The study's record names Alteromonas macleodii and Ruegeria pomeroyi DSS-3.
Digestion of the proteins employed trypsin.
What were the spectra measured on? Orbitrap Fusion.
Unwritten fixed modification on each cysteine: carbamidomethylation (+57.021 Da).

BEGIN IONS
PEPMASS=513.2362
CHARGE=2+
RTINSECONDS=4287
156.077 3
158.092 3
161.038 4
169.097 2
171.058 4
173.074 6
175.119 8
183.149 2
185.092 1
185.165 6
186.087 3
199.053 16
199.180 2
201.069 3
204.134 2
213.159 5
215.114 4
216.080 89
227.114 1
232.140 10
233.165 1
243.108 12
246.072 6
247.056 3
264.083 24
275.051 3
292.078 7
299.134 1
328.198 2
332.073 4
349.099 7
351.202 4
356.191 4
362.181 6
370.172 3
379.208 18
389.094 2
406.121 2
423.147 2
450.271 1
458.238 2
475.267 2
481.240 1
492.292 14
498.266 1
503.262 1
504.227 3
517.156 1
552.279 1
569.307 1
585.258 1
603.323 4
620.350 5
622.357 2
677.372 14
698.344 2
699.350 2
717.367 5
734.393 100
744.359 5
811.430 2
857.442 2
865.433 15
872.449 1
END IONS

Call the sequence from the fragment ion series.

Precursor record: m/z 513.2362 | charge 2+ | neutral mass 1024.458 Da.

Here is the y series, read from the C-terminus and starting from water plus a proton (19.018):
y1 175.119: +156.101 = R
y2 232.140: +57.021 = G
y3 379.208: +147.068 = F
y4 492.292: +113.084 = L/I
y5 620.350: +128.058 = Q
y6 677.372: +57.022 = G
y7 734.393: +57.021 = G
y8 865.433: +131.040 = M
Interval from the last y ion to the full peptide (MH+): 160.03 = C(+57.02)

b ions read from the N-terminal end; the starting point is a proton (1.007):
b2 292.078: +291.071 = tentatively C(+57.02) + M, order unknown
b3 349.099: +57.021 = G
b4 406.121: +57.022 = G

Matched peptide: CMGGQIFGR. Calculated mass: 1024.458 Da. Telling L from I takes more than these masses.

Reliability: confident
What each peak is: 175.119 [y1+]; 232.140 [y2+]; 379.208 [y3+]; 492.292 [y4+]; 620.350 [y5+]; 677.372 [y6+]; 734.393 [y7+]; 865.433 [y8+]; 292.078 [b2+]; 349.099 [b3+]; 406.121 [b4+]; 158.092 [y1-NH3+]; 215.114 [y2-NH3+]; 362.181 [y3-NH3+]; 475.267 [y4-NH3+]; 603.323 [y5-NH3+]; 717.367 [y7-NH3+]; 517.156 [b5-NH3+]; 264.083 [a2+]; 504.227 [precursor-H2O++]; 186.087 [int GQ]; 243.108 [int GGQ]; 356.191 [int GGQI]